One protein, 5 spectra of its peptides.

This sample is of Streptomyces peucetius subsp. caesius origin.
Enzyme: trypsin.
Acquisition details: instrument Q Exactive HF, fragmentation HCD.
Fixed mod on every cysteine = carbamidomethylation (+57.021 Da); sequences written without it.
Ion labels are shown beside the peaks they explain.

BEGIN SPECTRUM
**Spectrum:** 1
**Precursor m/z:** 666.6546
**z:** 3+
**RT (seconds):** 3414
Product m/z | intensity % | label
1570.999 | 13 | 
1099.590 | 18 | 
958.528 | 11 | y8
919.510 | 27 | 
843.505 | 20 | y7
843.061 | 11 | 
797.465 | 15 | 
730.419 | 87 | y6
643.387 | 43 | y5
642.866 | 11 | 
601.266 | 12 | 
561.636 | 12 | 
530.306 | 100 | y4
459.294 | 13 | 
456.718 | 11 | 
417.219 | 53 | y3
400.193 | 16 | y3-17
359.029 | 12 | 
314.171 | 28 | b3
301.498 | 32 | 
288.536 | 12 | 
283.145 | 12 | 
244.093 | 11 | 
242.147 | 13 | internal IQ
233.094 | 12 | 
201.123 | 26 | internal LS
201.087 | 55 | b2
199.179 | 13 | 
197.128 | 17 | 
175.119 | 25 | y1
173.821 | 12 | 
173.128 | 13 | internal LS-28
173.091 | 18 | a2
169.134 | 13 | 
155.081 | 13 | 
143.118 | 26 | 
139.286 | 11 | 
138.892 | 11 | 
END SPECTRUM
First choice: AELFYDDDADLSIIQNR
Confidence in the match: firm, 99%
Competing matches: none close

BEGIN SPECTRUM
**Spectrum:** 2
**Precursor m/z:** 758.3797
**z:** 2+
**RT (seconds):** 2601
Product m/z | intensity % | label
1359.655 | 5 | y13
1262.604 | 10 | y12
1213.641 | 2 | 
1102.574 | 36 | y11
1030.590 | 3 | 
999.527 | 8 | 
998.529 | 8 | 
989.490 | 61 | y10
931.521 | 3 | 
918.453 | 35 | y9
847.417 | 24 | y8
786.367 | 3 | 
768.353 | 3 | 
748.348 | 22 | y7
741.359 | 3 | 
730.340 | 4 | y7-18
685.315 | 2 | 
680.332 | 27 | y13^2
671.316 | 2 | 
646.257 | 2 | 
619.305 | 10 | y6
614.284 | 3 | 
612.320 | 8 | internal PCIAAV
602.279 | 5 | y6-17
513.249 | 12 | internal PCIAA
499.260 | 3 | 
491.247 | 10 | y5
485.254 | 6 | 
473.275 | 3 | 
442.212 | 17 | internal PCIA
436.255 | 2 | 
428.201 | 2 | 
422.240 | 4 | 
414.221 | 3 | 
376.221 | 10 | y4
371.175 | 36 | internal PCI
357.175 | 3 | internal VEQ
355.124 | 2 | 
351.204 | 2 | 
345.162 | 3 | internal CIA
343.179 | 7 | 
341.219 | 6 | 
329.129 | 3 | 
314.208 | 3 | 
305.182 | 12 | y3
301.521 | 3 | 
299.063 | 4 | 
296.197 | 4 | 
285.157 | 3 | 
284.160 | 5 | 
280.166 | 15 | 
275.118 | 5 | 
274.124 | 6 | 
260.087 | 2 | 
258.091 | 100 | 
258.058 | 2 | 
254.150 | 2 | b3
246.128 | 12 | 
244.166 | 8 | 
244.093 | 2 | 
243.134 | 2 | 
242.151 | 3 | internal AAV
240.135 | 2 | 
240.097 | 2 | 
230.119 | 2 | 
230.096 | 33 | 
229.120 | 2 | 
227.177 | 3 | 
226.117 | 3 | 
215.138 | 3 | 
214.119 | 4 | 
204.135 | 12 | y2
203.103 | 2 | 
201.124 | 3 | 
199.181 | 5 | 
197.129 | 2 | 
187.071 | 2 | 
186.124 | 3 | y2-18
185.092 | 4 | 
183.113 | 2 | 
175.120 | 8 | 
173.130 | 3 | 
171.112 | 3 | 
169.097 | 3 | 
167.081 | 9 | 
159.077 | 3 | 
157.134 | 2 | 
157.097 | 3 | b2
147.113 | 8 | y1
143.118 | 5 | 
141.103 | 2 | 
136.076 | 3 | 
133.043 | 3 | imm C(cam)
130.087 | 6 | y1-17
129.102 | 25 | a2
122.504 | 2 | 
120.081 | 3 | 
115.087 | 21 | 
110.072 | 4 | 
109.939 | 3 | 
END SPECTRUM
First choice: GVPCIAAVEQDATGK
Confidence in the match: firm, 99%
Competing matches: none close

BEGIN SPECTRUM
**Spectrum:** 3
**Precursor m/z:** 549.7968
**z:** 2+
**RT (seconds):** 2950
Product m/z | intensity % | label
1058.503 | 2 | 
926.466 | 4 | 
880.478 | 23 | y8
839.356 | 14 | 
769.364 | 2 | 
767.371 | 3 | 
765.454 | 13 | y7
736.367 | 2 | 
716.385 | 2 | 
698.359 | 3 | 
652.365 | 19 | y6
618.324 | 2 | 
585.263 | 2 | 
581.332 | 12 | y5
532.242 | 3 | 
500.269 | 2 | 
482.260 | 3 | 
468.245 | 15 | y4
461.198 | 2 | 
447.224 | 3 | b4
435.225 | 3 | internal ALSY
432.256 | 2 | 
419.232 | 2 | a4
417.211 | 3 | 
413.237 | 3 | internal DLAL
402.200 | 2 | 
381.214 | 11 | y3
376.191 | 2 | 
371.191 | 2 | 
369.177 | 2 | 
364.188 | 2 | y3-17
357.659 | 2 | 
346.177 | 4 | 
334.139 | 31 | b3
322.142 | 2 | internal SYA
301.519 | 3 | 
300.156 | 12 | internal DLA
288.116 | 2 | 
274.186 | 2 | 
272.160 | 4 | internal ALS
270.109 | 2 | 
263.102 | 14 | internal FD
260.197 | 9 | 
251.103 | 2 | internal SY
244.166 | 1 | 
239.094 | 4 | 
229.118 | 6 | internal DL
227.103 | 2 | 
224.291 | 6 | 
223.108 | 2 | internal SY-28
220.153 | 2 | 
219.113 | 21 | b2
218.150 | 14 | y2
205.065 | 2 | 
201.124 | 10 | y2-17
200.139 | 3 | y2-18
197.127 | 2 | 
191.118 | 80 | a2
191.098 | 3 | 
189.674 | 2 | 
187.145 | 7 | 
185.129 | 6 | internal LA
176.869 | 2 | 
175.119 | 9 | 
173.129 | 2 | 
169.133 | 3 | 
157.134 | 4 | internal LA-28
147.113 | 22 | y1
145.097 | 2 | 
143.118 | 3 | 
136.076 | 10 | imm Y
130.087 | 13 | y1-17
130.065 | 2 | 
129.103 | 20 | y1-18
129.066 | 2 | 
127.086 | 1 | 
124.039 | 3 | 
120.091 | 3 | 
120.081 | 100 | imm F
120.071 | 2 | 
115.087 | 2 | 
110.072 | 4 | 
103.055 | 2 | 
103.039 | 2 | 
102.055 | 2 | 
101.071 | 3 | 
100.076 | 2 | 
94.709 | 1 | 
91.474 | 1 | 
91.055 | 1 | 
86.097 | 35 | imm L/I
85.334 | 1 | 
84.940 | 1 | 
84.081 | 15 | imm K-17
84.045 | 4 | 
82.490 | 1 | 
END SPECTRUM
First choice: AFDLALSYAK
Confidence in the match: firm, 99%
Competing matches: none close

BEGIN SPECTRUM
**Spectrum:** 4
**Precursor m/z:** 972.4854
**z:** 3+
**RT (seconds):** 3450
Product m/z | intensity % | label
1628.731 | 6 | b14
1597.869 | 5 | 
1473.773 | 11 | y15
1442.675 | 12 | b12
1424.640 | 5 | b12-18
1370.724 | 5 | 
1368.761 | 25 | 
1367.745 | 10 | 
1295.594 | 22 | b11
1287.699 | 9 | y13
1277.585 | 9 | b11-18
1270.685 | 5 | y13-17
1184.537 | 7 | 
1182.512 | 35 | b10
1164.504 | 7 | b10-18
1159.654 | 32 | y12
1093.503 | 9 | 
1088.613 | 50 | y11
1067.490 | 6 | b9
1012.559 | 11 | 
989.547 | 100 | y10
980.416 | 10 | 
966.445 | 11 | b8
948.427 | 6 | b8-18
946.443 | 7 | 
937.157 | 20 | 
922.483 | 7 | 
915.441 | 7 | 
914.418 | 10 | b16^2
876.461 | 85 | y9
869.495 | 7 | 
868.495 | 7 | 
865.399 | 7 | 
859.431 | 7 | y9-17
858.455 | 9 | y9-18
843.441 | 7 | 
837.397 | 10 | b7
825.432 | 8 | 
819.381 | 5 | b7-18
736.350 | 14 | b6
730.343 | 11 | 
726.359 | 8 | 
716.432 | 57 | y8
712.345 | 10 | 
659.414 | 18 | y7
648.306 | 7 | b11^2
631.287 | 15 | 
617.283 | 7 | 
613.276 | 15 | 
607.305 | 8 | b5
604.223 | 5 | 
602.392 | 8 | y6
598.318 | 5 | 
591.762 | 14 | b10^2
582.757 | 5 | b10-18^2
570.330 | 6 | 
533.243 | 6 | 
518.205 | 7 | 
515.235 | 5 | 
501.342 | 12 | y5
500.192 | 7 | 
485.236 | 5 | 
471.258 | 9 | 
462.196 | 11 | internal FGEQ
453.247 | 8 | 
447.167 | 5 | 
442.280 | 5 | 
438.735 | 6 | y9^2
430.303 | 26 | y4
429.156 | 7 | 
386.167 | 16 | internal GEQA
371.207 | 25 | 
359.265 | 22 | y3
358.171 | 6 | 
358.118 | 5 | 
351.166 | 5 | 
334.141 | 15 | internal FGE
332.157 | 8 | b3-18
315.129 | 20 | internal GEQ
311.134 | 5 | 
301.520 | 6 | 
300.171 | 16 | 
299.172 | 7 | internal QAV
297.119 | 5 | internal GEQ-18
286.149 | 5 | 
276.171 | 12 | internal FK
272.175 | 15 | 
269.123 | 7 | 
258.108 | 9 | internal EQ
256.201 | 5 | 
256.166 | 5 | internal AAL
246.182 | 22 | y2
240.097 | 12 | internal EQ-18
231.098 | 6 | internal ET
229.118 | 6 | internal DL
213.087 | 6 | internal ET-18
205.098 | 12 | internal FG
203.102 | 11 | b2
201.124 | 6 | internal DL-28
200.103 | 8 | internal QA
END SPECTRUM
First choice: TTFKEETETDLFGEQAVLCGGTAALVK
Confidence in the match: firm, 99%
Competing matches: none close

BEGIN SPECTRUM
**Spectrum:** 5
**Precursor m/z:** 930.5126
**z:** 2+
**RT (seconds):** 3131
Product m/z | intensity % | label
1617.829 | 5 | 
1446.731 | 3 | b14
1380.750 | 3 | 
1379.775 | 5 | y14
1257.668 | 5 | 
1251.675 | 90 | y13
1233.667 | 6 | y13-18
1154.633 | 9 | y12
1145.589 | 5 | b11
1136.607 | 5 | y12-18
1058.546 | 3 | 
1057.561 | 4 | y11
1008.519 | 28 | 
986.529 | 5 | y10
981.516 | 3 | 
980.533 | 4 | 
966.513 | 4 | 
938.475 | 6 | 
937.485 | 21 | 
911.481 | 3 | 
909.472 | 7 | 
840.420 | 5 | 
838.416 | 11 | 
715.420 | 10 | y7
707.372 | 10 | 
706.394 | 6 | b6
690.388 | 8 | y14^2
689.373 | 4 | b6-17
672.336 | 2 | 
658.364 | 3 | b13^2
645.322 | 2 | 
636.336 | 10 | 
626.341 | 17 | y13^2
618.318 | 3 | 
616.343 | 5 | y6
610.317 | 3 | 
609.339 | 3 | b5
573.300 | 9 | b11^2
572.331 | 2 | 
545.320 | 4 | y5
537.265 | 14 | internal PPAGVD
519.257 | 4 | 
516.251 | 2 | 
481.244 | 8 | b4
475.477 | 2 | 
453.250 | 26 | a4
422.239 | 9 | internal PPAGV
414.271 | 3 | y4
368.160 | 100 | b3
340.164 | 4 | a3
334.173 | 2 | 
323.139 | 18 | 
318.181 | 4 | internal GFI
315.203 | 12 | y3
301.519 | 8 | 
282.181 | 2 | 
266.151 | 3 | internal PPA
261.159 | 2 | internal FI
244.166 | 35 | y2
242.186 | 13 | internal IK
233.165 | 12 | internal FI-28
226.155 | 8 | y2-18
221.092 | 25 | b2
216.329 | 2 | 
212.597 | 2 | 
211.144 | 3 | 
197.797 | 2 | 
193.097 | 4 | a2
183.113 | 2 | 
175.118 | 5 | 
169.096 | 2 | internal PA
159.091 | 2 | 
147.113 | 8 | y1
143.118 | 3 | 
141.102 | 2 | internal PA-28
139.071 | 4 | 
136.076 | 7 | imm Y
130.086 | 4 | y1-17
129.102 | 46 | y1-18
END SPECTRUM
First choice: YGFIKPPAGVDVAMVAPK
Confidence in the match: firm, 99%
Competing matches: none close

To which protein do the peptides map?
Ketol-acid reductoisomerase (NADP(+)) (ilvC, A0ABY6IF96).

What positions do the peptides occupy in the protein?
AELFYDDDADLSIIQNR (19-35), YGFIKPPAGVDVAMVAPK (131-148), GVPCIAAVEQDATGK (163-177), AFDLALSYAK (178-187), TTFKEETETDLFGEQAVLCGGTAALVK (199-225).

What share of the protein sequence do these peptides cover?
Coverage = 87/350 residues = 25%.